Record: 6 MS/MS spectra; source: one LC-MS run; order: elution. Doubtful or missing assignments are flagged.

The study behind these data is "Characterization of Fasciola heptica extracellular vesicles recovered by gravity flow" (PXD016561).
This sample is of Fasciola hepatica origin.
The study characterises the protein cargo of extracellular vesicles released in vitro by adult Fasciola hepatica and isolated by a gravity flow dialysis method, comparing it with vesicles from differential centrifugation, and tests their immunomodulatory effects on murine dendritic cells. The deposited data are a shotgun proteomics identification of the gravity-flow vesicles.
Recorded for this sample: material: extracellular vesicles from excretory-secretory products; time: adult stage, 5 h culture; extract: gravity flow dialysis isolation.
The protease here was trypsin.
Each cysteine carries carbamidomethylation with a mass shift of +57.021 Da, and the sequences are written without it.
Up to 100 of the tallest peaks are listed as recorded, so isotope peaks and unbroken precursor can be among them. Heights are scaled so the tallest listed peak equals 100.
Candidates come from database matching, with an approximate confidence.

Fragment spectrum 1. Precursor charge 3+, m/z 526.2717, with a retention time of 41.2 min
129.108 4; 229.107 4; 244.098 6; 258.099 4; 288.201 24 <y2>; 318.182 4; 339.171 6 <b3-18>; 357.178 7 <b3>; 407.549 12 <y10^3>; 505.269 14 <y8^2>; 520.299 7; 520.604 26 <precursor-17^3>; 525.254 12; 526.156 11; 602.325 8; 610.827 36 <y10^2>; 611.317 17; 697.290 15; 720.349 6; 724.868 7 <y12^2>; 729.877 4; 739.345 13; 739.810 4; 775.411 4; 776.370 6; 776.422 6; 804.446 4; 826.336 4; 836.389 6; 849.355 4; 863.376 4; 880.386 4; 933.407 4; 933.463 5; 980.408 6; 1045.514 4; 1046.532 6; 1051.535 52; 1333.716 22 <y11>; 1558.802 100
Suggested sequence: QDLPNAMRPHEIR - highly likely, 90%
Elemental formula: C66H109N23O20S; Explained intensity: 32%

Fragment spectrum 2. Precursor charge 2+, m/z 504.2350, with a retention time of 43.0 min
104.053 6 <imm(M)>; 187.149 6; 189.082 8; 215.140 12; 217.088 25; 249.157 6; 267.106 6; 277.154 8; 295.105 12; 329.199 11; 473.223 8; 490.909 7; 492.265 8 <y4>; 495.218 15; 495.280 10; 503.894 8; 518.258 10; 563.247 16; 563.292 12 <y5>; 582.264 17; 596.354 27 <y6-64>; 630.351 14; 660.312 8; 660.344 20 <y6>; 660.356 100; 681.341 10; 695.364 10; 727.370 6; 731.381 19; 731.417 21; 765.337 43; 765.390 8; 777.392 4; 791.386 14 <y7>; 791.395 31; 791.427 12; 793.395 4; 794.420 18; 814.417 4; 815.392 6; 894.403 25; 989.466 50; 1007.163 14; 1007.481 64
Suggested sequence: SEMPALM[+15.9949]GR - highly likely, 90%
Elemental formula: C40H70N12O14S2; Explained intensity: 12%

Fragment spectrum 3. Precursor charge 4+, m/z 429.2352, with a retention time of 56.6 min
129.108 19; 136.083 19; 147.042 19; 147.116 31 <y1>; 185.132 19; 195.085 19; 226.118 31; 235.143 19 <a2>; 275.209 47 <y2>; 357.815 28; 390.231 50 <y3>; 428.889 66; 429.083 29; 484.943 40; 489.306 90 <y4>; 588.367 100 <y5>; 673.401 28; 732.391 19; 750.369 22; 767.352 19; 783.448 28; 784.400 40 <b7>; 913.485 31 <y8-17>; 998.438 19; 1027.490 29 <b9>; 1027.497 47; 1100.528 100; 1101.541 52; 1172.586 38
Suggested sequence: YVGHLDVENVVVDKK - highly likely, 90%
Elemental formula: C77H124N20O24; Explained intensity: 40%

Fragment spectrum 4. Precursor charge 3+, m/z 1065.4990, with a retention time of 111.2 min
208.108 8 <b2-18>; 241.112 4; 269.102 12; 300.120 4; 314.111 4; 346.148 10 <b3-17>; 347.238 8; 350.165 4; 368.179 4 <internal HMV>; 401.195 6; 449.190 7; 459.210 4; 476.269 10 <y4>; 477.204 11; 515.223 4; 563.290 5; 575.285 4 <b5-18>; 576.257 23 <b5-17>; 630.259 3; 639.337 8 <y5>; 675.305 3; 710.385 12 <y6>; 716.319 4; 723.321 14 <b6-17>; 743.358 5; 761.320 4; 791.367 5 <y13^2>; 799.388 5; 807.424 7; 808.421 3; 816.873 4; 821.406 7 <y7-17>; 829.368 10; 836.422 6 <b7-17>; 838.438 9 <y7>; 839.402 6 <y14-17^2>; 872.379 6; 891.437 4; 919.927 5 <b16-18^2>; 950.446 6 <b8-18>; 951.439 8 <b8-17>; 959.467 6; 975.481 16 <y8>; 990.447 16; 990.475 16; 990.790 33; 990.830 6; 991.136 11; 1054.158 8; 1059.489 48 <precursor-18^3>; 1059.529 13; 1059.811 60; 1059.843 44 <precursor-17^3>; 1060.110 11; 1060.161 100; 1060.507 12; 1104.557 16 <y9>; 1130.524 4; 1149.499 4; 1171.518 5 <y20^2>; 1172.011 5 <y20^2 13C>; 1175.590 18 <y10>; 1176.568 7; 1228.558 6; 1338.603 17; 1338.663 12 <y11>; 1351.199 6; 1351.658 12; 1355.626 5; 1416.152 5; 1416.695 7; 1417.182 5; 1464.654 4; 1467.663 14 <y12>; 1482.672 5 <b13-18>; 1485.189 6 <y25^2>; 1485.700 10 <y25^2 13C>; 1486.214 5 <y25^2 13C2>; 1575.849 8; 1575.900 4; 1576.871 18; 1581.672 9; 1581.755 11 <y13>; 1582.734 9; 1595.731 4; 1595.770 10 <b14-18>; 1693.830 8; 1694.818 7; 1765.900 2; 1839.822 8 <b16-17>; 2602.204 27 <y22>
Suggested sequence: QPHMVFLDESTSQLNEYAEHQAYESLK - highly likely, 90%
Elemental formula: C140H208N36O48S; Explained intensity: 41%

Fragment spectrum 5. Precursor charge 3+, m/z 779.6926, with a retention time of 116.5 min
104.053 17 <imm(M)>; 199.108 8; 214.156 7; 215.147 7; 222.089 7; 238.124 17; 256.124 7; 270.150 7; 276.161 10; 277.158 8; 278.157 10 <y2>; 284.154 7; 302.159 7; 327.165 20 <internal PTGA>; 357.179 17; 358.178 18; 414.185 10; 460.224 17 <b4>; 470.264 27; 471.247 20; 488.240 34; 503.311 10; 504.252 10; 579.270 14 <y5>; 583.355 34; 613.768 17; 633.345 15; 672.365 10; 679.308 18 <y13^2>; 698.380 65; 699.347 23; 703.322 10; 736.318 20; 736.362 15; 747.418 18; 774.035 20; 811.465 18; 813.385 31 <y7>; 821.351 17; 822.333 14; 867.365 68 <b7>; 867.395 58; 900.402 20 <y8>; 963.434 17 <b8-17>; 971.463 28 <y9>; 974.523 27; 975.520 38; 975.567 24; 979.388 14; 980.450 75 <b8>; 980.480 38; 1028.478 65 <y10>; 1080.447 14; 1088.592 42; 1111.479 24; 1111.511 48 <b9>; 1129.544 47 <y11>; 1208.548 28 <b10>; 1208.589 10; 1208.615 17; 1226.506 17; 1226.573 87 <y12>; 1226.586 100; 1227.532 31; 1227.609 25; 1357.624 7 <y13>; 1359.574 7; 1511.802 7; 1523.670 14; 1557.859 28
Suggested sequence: LAM[+15.9949]QEFMIMPTGASSFTEAMK - more likely than not, 75%; or LAMQEFM[+15.9949]IMPTGASSFTEAMK - less likely, 20%
Positional isomers that this scan does not fully resolve.

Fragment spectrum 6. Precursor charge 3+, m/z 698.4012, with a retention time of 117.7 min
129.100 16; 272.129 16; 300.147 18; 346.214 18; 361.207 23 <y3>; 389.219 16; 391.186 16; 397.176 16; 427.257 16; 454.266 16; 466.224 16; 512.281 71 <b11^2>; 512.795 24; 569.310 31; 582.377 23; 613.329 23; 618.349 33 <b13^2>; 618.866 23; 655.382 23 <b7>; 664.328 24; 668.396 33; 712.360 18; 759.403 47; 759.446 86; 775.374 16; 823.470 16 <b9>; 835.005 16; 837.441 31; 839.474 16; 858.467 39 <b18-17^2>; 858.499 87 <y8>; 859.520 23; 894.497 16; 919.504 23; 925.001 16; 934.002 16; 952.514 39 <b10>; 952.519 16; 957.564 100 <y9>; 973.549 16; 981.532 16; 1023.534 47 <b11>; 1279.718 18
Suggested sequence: GGVKIEAPAEALVVGDLIDVK - highly likely, 90%
Elemental formula: C94H161N23O30; Explained intensity: 40%